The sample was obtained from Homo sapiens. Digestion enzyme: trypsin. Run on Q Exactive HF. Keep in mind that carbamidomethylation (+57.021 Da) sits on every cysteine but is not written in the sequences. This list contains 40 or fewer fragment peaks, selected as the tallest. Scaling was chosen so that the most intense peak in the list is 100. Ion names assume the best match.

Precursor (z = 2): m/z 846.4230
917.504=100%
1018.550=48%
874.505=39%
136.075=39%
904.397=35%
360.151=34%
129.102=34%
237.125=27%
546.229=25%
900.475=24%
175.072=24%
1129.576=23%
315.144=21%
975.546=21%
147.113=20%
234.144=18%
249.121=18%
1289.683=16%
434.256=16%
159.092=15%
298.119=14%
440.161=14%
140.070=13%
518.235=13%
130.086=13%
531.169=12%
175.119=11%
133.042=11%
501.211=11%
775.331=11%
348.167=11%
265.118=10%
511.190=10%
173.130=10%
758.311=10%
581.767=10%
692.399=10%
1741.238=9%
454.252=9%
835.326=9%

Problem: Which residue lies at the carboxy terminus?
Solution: Lysine, symbol K.

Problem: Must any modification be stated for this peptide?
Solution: Yes. Modification(s): citrullination on R12.

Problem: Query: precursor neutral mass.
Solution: 1690.831 Da, which is the difference m/z − 1.00728 multiplied by 2.

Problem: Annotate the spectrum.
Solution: {"y1": 147.113, "y2": 234.144, "y4": 434.256, "y6": 692.399, "y9": 917.504, "y10": 1018.550, "b2": 175.072, "b4": 360.151, "b5": 546.229, "b7": 775.331, "y1-18": 129.102, "y1-17": 130.086, "y9-17": 900.475, "y11-17": 1129.576, "b7-17": 758.311, "a5": 518.235, "int(QW)": 315.144, "Imm-W": 159.092}

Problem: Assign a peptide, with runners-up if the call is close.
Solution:
1) SSGQWQTPGATR[Deamidated]SLSK: strong

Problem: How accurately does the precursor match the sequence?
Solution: The m/z calculates to 846.4210, so the error is +2.4 ppm.